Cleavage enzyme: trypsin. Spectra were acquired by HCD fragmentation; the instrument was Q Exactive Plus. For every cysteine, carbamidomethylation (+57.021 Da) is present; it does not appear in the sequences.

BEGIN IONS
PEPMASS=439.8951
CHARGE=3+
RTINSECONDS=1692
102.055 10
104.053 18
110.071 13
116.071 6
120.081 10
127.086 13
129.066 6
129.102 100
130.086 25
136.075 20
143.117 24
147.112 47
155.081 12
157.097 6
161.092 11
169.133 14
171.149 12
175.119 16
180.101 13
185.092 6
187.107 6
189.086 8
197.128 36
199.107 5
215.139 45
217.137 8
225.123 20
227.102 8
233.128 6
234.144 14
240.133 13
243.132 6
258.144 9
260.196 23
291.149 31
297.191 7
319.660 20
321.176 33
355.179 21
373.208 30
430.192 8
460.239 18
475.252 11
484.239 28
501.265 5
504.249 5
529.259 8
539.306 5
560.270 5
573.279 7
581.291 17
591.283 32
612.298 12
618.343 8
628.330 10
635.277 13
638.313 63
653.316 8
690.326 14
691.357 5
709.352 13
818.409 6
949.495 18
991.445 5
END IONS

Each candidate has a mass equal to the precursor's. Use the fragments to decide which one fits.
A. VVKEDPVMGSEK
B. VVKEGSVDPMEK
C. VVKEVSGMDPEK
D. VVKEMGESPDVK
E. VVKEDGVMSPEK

E fits best. b and y ions that find a matching peak: 3 for A, 4 for B, 5 for C, 3 for D and 8 for E.

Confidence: 99%
Ion assignments: 147.11 y1, 373.21 y3, 187.11 y3^2, 460.24 y4, 591.28 y5, 991.45 y9, 560.27 y10^2, 628.33 b6, 129.10 y1-H2O, 130.09 y1-NH3, 258.14 y2-H2O, 171.15 a2, 430.19 internal-KEDG, 102.06 Imm-E, 104.05 Imm-M